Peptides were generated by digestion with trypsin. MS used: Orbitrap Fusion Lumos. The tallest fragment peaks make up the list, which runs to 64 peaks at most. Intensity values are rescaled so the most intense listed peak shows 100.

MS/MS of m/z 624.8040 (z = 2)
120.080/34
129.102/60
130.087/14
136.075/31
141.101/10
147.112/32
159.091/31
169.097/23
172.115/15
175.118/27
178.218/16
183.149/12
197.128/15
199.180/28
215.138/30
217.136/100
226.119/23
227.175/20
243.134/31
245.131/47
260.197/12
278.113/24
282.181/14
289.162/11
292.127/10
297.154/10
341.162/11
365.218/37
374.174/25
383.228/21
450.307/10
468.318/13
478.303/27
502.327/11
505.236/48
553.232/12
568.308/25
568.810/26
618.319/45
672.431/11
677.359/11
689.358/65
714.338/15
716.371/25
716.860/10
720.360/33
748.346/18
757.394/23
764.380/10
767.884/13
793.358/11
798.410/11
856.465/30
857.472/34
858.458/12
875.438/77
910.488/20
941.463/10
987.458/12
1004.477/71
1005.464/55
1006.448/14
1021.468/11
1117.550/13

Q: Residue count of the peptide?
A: The peptide has 10 residues.

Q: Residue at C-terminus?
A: Arginine, R.

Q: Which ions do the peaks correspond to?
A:
y(1) 175.12
y(2) 289.16
y(4) 505.24
y(5) 618.32
y(6) 689.36
y(7) 875.44
y(8) 1004.48
b(2) 245.13
b(3) 374.17
y(8)-NH3 987.46
a(2) 217.14
W immonium 159.09

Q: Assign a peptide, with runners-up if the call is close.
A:
  MLEWAISENR [99%]

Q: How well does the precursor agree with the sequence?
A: Error -2.7 ppm vs. calculated m/z 624.8057.

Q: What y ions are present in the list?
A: y1, y2, y4, y5, y6, y7 and y8.